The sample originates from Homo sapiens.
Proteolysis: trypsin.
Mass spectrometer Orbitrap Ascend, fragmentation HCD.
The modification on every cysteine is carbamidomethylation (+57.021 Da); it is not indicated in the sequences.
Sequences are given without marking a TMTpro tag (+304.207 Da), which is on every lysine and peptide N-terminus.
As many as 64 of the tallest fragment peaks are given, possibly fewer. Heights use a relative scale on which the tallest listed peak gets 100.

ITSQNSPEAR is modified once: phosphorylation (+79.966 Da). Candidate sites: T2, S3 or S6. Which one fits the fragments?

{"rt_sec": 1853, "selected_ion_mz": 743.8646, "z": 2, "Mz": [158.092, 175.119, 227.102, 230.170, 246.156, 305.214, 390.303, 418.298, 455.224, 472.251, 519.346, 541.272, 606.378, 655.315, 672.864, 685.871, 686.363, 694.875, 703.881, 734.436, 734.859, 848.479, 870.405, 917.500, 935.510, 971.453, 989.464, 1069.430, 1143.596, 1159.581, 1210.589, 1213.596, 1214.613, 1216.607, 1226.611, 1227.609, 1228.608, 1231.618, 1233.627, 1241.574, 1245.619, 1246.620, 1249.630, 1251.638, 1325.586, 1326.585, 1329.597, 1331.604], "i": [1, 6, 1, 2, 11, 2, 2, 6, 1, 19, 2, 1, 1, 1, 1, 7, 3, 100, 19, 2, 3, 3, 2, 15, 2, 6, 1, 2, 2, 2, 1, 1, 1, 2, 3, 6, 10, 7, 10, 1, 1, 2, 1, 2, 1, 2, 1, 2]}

The site is S6, and the peptide is written ITSQNS(+79.97)PEAR. The ion evidence from b3 at 606.378, b4 at 734.436 and b5 at 848.479 matches a modified S6 and not a modification on S3. Looking at b2 at 519.346, b4 at 734.436 and b5 at 848.479, the match is with S6, not with T2.

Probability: 99%
Annotated peaks: {"y1-17": 158.092, "y1": 175.119, "int(PE)": 227.102, "y2": 246.156, "tag ion": 305.214, "a1": 390.303, "b1": 418.298, "y4-17": 455.224, "y4": 472.251, "b2": 519.346, "y5-98": 541.272, "b3": 606.378, "y6-98": 655.315, "prec-98(2+)": 694.875, "b4": 734.436, "prec-18(2+)": 734.859, "b5": 848.479, "y8-98": 870.405, "b6-98": 917.500, "y9-98": 971.453, "y9": 1069.430, "b8-98": 1143.596, "b8": 1241.574}